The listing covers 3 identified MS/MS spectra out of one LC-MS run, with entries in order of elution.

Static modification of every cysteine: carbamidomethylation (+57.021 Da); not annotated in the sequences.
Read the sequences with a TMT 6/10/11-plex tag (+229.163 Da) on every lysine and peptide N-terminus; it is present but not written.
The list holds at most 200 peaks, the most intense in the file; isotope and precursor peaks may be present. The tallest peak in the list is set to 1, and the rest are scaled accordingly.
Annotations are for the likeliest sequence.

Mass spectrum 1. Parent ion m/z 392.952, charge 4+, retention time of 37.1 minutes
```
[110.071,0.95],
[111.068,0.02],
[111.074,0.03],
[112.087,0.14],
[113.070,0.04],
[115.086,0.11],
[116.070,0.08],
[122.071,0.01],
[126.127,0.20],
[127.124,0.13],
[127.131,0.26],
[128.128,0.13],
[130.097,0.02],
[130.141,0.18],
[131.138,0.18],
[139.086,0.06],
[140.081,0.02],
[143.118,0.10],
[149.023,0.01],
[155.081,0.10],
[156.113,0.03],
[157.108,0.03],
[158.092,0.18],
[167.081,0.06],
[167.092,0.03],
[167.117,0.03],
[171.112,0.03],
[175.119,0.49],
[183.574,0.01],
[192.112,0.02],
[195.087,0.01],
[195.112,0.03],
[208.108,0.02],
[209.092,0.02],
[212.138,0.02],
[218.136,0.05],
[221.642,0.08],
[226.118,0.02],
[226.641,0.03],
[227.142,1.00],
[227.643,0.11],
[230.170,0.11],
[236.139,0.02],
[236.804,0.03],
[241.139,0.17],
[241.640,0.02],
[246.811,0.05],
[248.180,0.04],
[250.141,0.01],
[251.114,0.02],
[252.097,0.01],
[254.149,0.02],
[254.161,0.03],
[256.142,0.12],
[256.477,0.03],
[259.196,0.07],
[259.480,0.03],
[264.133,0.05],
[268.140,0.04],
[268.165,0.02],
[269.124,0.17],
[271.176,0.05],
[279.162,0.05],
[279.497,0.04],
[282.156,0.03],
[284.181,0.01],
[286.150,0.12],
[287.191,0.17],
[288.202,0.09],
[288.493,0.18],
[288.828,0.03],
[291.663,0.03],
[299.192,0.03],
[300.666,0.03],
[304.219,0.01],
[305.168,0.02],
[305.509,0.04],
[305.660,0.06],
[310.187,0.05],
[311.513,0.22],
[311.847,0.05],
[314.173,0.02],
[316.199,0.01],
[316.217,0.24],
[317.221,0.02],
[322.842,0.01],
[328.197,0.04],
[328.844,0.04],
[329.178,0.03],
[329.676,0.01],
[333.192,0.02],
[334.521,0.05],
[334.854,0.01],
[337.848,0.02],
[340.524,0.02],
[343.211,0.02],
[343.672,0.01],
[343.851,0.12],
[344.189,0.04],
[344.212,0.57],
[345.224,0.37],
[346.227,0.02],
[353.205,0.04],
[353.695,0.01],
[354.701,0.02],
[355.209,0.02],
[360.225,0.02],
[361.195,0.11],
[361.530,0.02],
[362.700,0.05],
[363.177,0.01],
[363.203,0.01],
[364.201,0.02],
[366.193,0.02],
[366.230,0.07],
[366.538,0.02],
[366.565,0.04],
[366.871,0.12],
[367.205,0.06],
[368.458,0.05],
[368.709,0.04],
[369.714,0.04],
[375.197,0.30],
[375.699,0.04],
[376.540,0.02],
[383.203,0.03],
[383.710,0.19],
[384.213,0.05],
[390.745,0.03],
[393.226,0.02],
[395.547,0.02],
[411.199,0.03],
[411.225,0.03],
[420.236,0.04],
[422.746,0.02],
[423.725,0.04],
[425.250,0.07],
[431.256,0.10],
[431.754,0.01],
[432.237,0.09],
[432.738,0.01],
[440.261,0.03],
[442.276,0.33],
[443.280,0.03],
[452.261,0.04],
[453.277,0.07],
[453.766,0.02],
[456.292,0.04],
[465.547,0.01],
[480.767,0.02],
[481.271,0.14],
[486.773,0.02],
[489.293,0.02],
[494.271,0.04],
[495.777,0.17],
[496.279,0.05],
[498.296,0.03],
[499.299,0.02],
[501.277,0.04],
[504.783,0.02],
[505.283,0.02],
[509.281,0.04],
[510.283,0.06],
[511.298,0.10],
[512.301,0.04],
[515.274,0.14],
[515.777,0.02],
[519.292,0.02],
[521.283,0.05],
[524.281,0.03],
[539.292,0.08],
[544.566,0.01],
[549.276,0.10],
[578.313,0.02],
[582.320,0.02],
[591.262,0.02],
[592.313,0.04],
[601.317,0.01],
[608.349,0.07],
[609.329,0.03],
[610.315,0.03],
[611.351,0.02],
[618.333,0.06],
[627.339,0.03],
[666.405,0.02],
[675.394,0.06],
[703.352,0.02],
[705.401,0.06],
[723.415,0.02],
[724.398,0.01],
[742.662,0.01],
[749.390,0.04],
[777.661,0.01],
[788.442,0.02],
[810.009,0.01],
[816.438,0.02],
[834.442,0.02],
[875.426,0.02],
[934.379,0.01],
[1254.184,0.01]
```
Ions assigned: 110.071 H immonium, 111.074 H immonium 13C, 112.087 R-NH3 immonium, 126.127 reporter, 127.124 reporter, 127.131 reporter, 128.128 reporter, 130.141 reporter, 131.138 reporter, 143.118 internal-GL-CO, 155.081 internal-PG, 157.108 y(1)-H2O, 158.092 y(1)-NH3, 167.092 internal-GH-CO, 167.117 internal-PP-CO, 171.112 internal-GL, 175.119 y(1), 195.087 internal-GH, 195.112 internal-PP, 221.642 y(4) 2+, 230.170 intact tag, 241.139 b(3) 2+, 241.640 b(3) 2+ 13C, 254.161 internal-RP, 256.142 b(5) 3+, 256.477 b(5) 3+ 13C, 259.196 a(1), 268.140 internal-ER-H2O, 268.165 internal-PGL, 271.176 y(2)-NH3, 286.150 internal-ER, 287.191 b(1), 288.202 y(2), 288.493 b(6) 3+, 288.828 b(6) 3+ 13C, 305.660 b(4) 2+, 316.217 a(2), 317.221 a(2) 13C, 328.197 y(3)-NH3, 344.212 b(2), 345.224 y(3), 346.227 y(3) 13C, 353.205 y(7)-H3PO4 2+, 368.458 parent-H3PO4 4+, 368.709 parent-H3PO4 4+ 13C, 375.197 b(5)-NH3 2+, 375.699 b(5)-NH3 2+ 13C, 383.203 internal-ERP, 383.710 b(5) 2+, 384.213 b(5) 2+ 13C, 423.725 b(6)-NH3 2+, 425.250 y(4)-NH3, 431.256 y(8)-H3PO4 2+, 431.754 y(8)-H3PO4 2+ 13C, 432.237 b(6) 2+, 432.738 b(6) 2+ 13C, 442.276 y(4), 443.280 y(4) 13C, 453.277 a(3), 480.767 b(7) 2+, 481.271 b(3), 495.777 y(9)-H3PO4 2+, 496.279 y(9)-H3PO4 2+ 13C, 511.298 y(5)-H3PO4, 512.301 y(5)-H3PO4 13C, 515.274 b(8)-H3PO4 2+, 515.777 b(8)-H3PO4 2+ 13C, 582.320 a(4), 591.262 y(5)-H2O, 608.349 y(6)-H3PO4, 610.315 b(4), 705.401 y(7)-H3PO4, 749.390 b(5)-NH3
Sequence: GGHERPPS[Phospho]PGLR, confident, 99%
Formula: C61[13C]4H107N21[15N]O21P; Stretches of unproven order: none

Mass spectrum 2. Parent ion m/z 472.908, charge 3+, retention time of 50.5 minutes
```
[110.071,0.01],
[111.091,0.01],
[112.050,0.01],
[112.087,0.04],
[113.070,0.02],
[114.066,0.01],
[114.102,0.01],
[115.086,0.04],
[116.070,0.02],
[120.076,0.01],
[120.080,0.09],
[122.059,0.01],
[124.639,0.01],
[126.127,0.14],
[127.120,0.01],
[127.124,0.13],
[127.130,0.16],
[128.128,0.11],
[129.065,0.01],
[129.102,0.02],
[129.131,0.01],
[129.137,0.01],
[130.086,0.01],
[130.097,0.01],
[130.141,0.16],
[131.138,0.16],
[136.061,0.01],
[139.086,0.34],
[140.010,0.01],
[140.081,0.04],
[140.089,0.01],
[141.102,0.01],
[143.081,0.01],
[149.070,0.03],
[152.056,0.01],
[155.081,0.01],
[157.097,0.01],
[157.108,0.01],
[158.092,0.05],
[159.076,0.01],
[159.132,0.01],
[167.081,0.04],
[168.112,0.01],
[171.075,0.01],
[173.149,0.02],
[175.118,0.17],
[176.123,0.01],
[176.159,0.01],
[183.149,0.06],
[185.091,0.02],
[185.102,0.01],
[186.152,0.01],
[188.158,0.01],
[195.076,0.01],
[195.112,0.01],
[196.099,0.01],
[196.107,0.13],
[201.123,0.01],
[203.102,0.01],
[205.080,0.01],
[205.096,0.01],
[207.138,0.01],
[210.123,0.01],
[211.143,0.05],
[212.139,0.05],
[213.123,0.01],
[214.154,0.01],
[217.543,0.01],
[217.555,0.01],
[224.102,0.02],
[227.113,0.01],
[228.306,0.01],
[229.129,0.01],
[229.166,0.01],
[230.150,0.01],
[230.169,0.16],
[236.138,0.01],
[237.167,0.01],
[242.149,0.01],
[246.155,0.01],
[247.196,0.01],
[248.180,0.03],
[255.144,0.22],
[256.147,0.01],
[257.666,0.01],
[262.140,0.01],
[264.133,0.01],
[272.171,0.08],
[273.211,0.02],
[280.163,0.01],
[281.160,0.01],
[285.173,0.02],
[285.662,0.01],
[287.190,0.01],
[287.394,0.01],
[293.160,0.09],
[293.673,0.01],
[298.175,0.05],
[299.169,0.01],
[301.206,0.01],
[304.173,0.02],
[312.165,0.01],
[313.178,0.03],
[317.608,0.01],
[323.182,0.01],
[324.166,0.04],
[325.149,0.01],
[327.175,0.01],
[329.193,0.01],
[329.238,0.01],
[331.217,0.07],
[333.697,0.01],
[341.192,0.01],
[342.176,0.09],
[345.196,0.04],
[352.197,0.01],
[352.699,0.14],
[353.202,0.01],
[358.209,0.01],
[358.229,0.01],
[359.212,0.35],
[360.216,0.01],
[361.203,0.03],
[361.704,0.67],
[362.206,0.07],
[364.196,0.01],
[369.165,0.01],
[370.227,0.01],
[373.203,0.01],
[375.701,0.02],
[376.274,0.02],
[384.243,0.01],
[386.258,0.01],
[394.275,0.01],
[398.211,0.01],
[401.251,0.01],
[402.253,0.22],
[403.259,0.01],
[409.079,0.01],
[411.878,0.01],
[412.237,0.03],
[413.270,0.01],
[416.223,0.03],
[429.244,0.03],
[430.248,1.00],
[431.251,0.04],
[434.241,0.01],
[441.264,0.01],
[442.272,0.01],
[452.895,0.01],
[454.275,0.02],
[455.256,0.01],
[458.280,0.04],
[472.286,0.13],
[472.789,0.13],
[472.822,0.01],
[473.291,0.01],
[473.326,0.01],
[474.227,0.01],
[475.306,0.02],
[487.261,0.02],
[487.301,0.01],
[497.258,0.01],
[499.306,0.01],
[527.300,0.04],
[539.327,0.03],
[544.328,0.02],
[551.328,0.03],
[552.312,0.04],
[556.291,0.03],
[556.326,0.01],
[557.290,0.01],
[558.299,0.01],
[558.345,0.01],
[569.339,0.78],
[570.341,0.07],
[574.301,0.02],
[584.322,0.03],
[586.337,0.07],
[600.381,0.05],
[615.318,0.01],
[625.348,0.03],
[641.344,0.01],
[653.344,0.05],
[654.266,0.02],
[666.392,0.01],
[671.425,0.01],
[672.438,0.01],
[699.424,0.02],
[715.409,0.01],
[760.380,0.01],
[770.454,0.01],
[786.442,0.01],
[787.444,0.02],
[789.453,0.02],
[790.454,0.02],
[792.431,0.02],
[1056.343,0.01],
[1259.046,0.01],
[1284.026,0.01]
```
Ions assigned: 112.087 R-NH3 immonium, 126.127 reporter, 127.120 reporter, 127.124 reporter, 127.130 reporter, 128.128 reporter, 129.131 reporter, 129.137 reporter, 130.141 reporter, 131.138 reporter, 155.081 internal-PG, 157.097 internal-SP-CO, 157.108 y(1)-H2O, 158.092 y(1)-NH3, 167.081 internal-SP-H2O, 175.118 y(1), 176.123 y(1) 13C, 183.149 internal-PL-CO, 185.091 internal-SP, 195.112 internal-PP, 201.123 internal-LS, 211.143 internal-PL, 230.169 intact tag, 255.144 y(2)-NH3, 256.147 y(2)-NH3 13C, 272.171 y(2), 280.163 internal-PLS-H2O, 285.173 y(5) 2+, 298.175 internal-PLS, 331.217 a(1), 333.697 y(6) 2+, 341.192 y(3)-H2O, 342.176 y(3)-NH3, 359.212 b(1), 360.216 b(1) 13C, 402.253 a(2), 403.259 a(2) 13C, 412.237 b(2)-H2O, 430.248 b(2), 431.251 b(2) 13C, 454.275 y(4)-H2O, 455.256 y(4)-NH3, 499.306 a(3), 527.300 b(3), 551.328 y(5)-H2O, 552.312 y(5)-NH3, 556.326 a(4), 569.339 y(5), 570.341 y(5) 13C, 584.322 b(4), 653.344 b(5)-H3PO4, 666.392 y(6), 792.431 y(8)-H3PO4
Sequence: EAPGS[Phospho]PPLSPR, confident, 99%
Formula: C56[13C]4H99N15[15N]O21P; Stretches of unproven order: P7-S9
Probable co-eluting peptide: DIGAIAR/2 at m/z 472.79, with 246.155 y(2), 458.280 b(2), 487.301 y(5), 586.337 b(4), 600.381 y(6), 699.424 b(5), 770.454 b(6)

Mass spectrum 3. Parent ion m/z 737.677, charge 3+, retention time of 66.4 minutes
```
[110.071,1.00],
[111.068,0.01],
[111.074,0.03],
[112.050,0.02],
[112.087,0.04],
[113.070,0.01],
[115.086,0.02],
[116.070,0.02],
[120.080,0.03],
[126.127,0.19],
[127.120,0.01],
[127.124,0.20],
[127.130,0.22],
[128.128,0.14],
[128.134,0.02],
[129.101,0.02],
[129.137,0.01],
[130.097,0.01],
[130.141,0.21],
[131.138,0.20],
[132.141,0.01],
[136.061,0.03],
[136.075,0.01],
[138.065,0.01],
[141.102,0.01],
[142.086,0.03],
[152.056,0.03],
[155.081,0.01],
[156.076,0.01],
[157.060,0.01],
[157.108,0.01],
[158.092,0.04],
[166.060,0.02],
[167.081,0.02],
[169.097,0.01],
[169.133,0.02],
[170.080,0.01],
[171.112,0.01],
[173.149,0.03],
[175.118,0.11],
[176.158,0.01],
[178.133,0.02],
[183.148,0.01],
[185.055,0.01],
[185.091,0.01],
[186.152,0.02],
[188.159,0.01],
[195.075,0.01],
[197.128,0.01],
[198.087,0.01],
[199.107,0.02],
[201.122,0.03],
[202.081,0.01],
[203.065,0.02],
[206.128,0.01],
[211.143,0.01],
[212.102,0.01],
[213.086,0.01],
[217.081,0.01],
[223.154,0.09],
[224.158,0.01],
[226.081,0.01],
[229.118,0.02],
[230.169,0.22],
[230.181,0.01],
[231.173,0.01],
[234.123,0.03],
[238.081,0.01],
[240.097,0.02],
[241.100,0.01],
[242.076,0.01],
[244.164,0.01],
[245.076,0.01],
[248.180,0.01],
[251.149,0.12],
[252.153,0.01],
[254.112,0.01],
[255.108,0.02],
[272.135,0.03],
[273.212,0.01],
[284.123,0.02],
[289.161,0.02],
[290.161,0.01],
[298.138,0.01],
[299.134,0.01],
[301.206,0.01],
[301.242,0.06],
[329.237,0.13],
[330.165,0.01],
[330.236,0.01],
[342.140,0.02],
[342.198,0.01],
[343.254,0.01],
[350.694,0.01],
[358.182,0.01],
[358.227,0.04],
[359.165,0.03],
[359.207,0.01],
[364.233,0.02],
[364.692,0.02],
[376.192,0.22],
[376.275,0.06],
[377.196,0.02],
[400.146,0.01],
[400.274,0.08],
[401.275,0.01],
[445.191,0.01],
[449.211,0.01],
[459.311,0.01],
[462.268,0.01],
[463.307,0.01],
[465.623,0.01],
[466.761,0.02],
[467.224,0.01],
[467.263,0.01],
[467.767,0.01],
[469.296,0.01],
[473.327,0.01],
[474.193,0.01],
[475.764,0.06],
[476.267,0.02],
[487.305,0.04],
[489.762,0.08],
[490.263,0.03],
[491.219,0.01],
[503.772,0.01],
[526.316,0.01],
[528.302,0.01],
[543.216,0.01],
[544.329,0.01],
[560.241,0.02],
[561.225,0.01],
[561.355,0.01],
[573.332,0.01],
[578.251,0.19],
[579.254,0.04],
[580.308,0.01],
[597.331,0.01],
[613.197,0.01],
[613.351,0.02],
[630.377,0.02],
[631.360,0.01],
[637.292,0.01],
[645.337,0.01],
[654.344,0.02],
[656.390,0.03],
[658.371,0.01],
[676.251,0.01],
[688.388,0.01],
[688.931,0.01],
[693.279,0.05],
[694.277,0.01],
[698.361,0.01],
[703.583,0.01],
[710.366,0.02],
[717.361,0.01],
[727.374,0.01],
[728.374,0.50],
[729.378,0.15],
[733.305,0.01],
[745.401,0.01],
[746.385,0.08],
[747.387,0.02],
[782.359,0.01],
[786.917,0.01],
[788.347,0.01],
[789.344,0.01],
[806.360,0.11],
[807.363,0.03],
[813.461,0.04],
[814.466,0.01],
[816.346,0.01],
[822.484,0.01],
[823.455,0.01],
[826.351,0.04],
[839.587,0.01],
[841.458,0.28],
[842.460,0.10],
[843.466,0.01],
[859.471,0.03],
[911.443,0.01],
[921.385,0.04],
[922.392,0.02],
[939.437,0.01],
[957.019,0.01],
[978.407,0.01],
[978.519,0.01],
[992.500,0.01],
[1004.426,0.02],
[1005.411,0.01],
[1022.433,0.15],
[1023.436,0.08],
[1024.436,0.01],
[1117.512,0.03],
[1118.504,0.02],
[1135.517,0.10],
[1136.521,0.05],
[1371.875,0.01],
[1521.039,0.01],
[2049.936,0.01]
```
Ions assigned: 110.071 H immonium, 111.074 H immonium 13C, 112.087 R-NH3 immonium, 126.127 reporter, 127.120 reporter, 127.124 reporter, 127.130 reporter, 128.128 reporter, 128.134 reporter, 129.137 reporter, 130.141 reporter, 131.138 reporter, 132.141 reporter 13C, 157.108 y(1)-H2O, 158.092 y(1)-NH3, 175.118 y(1), 185.055 internal-DS-H2O, 201.122 internal-DL-CO, 202.081 internal-SN, 203.065 internal-DS, 217.081 internal-TD, 223.154 internal-LH-CO, 224.158 internal-LH-CO 13C, 229.118 internal-DL, 230.169 intact tag, 231.173 intact tag 13C, 251.149 internal-LH, 252.153 internal-LH 13C, 272.135 y(2)-NH3, 289.161 y(2), 301.242 a(1), 329.237 b(1), 330.165 internal-LTD, 358.182 y(3)-H2O, 359.165 y(3)-NH3, 364.233 internal-LHL, 376.192 y(3), 377.196 y(3) 13C, 400.274 b(2), 401.275 b(2) 13C, 445.191 internal-TDID, 459.311 a(3), 467.224 internal-HLTD, 469.296 b(3)-H2O, 474.193 y(4)-NH3, 487.305 b(3), 489.762 b(8)-H3PO4 2+, 490.263 b(8)-H3PO4 2+ 13C, 491.219 y(4), 526.316 b(4)-H2O, 544.329 b(4), 560.241 y(5)-H2O, 561.225 y(5)-NH3, 578.251 y(5), 579.254 y(5) 13C, 613.351 b(5)-H3PO4, 654.344 b(11)-H3PO4 2+, 676.251 y(6)-NH3, 693.279 y(6), 694.277 y(6) 13C, 728.374 b(6)-H3PO4, 729.378 b(6)-H3PO4 13C, 788.347 y(7)-H2O, 789.344 y(7)-H2O 13C, 806.360 y(7), 807.363 y(7) 13C, 826.351 b(6), 841.458 b(7)-H3PO4, 842.460 b(7)-H3PO4 13C, 843.466 b(7)-H3PO4 13C2, 911.443 a(7), 921.385 y(8), 922.392 y(8) 13C, 939.437 b(7), 978.519 b(8)-H3PO4, 1004.426 y(9)-H2O, 1005.411 y(9)-NH3, 1022.433 y(9), 1023.436 y(9) 13C, 1024.436 y(9) 13C2, 1117.512 y(10)-H2O, 1135.517 y(10), 1136.521 y(10) 13C
Sequence: VASGS[Phospho]DLHLTDIDSDSNR, confident, 98%
Formula: C84[13C]4H145N25[15N]O38P; Stretches of unproven order: S5-D6

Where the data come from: Species sampled: Homo sapiens. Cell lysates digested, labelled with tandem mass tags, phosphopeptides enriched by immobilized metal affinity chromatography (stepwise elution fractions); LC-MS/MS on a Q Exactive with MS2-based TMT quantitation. Proteolytic enzyme: trypsin. The instrument in this experiment was Q Exactive.